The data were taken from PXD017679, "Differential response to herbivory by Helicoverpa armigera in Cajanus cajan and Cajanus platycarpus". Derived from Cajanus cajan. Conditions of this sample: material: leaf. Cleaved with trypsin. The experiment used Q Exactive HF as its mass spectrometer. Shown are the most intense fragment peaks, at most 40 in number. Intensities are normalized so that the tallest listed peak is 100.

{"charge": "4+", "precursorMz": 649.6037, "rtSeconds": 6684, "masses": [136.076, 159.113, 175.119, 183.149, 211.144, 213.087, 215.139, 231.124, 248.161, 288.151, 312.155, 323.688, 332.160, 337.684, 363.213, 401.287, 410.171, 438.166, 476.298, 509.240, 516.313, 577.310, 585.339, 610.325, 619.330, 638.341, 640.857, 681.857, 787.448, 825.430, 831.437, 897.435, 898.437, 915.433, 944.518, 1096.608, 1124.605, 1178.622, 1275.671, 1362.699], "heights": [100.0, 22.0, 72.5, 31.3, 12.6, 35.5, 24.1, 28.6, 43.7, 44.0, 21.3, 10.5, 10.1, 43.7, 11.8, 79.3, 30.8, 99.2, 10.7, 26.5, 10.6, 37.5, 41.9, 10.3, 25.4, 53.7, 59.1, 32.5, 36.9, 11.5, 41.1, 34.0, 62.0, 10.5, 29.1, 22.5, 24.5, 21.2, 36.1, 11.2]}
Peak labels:
248.16  y2
831.44  y7
944.52  y8
1178.62  y10
1275.67  y11
638.34  y11(2+)
1362.70  y12
681.86  y12(2+)
363.21  b3
577.31  b5
337.68  b6(2+)
787.45  b7
312.16  internal PDV
332.16  internal PSF
Peptide candidates:
* KHPDVPIFSVLSPSFLHDFAITK: 90%
Molecular formula: C124H187N29O32 | Calculated mass: 2594.3897 Da | Explained intensity: 31% | Backbone bonds with an ion: 10 of 22 | Protein: Carotenoid cleavage dioxygenase 4 (KK1_044934, A0A151QVB4) | Organism: Cajanus cajan | Order taken from the database: K1-P3, D4-V5, F8-L11, S14-F15, H17-I21, T22-K23